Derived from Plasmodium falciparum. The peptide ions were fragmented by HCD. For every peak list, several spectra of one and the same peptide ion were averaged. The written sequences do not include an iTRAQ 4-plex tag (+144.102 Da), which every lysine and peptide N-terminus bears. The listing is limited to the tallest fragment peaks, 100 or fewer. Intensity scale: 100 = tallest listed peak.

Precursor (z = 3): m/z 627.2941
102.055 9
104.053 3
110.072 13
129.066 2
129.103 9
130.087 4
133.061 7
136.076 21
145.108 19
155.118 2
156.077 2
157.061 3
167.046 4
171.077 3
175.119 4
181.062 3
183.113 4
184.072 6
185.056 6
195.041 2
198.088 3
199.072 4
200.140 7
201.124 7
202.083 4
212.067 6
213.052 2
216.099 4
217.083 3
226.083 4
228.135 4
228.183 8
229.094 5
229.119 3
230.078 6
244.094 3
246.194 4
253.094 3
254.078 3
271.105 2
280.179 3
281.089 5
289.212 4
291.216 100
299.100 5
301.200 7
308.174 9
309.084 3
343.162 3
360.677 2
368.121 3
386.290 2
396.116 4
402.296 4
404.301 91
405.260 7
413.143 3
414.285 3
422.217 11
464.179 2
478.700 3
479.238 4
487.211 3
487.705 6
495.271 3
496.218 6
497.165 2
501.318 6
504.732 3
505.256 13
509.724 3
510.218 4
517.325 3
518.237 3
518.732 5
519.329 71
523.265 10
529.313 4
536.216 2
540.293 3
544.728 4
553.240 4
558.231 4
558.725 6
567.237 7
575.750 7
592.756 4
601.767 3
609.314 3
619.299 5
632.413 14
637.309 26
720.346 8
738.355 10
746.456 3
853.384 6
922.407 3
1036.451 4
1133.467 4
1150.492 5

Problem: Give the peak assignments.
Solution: 291.216 is y1, 404.301 is y2, 519.329 is y3, 632.413 is y4, 746.456 is y5, 308.174 is b1, 422.217 is b2, 523.265 is b3, 637.309 is b4, 738.355 is b5, 853.384 is b6, 386.290 is y2-H2O, 501.318 is y3-H2O, 505.256 is b3-H2O, 619.299 is b4-H2O, 720.346 is b5-H2O, 922.407 is b7-H3PO4, 1036.451 is b8-H3PO4, 1150.492 is b9-H3PO4, 280.179 is a1, 495.271 is a3, 609.314 is a4, 198.088 is internal NT-H2O, 199.072 is internal TD-H2O, 200.140 is internal NI-CO, 201.124 is internal ID-CO, 216.099 is internal NT, 217.083 is internal TD, 228.135 is internal NI, 229.094 is internal NN, 229.119 is internal ID, 343.162 is internal NID, 136.076 is imm(Y), 145.108 is cleaved tag

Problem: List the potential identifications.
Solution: YNTNTDS(+79.97)NNIDIK
Confidence: 0.98

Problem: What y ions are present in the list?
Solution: y1, y2, y3, y4 and y5.

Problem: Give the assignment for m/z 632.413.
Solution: m/z 632.413 corresponds to y4, i.e. the last 4 residues (IDIK), charge 1+.

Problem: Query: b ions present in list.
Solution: b1, b2, b3, b4, b5 and b6.